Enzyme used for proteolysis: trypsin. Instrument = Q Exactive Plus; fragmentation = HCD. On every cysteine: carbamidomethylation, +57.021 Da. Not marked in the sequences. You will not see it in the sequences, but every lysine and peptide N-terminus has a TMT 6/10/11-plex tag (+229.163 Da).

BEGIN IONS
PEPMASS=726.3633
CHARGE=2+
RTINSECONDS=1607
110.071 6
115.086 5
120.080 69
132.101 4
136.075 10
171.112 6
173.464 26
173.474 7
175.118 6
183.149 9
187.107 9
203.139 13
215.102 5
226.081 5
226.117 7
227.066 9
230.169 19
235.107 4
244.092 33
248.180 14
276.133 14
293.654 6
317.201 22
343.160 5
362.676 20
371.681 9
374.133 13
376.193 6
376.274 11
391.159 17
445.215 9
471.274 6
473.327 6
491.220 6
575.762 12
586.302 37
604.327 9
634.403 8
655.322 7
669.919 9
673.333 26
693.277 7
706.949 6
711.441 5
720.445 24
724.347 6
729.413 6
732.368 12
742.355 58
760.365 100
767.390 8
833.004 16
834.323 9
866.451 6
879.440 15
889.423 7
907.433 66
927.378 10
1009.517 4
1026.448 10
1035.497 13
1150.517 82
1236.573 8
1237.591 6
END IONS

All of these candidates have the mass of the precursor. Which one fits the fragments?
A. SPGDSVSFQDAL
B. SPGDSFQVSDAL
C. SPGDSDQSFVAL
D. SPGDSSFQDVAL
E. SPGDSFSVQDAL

Answer: D, SPGDSSFQDVAL.

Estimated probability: 0.99
Identified fragments:
132.101,y(1)
203.139,y(2)
317.201,b(1)
471.274,b(3)
586.302,b(4)
673.333,b(5)
760.365,b(6)
907.433,b(7)
1035.497,b(8)
1150.517,b(9)
655.322,b(5)-H2O
742.355,b(6)-H2O
889.423,b(7)-H2O
732.368,a(6)
879.440,a(7)
171.112,VA internal
187.107,DV-CO internal
215.102,DV internal
235.107,SF internal
244.092,QD internal
276.133,FQ internal
343.160,QDV internal
391.159,FQD internal
120.080,immonium F
230.169,intact tag